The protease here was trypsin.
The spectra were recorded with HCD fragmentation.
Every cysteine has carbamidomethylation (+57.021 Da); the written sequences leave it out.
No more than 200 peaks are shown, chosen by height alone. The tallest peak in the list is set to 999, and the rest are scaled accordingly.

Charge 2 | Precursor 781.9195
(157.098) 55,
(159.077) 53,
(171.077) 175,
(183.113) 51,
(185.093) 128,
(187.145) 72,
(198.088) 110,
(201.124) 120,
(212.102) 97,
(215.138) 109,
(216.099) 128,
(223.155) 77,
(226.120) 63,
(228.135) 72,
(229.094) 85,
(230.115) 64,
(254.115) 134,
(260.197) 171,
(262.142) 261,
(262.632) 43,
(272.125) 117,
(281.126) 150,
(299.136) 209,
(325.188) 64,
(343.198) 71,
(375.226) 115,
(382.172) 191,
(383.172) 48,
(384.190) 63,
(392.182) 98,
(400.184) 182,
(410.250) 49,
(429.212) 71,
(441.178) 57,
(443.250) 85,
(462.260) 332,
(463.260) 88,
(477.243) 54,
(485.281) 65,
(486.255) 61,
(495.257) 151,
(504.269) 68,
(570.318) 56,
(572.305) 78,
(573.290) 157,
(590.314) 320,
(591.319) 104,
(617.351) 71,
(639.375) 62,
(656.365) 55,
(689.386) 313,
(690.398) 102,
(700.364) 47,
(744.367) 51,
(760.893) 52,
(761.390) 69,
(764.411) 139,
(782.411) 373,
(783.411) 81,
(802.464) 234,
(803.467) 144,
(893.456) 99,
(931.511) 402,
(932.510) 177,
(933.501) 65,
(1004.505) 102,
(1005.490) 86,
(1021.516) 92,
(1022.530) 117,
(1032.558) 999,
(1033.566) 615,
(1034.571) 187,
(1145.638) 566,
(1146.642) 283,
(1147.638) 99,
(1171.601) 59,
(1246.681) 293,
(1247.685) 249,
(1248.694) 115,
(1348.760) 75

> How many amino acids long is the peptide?
15 residues in total.

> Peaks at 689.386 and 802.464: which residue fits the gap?
Observed 113.078, residue mass 113.084, matched to leucine or isoleucine (L/I).

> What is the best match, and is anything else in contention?
  GASTTLTELVQSIDK [99%]

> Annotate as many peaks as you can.
1032.56 = y9, 1033.57 = y9 M+1, 1145.64 = y10, 931.51 = y8, 462.26 = y4, 590.31 = y5, 689.39 = y6, 1246.68 = y11, 1146.64 = y10 M+1, 262.14 = y2, 1247.69 = y11 M+1, 802.46 = y7, 299.14 = b4-H2O, 1034.57 = y9 M+2, 400.18 = b5-H2O, 932.51 = y8 M+1, 573.29 = y5-NH3, 803.47 = y7 M+1, 216.10 = b3, 201.12 = int. SI, 375.23 = y3, 1248.69 = y11 M+2, 198.09 = b3-H2O, 215.14 = int. TL, 591.32 = y5 M+1, 1147.64 = y10 M+2, 463.26 = y4 M+1, 443.25 = int. TELV, 572.31 = y5-H2O, 187.15 = int. TL-CO, 228.14 = int. VQ, 1171.60 = b12-NH3, 159.08 = int. AS, 183.11 = int. SI-H2O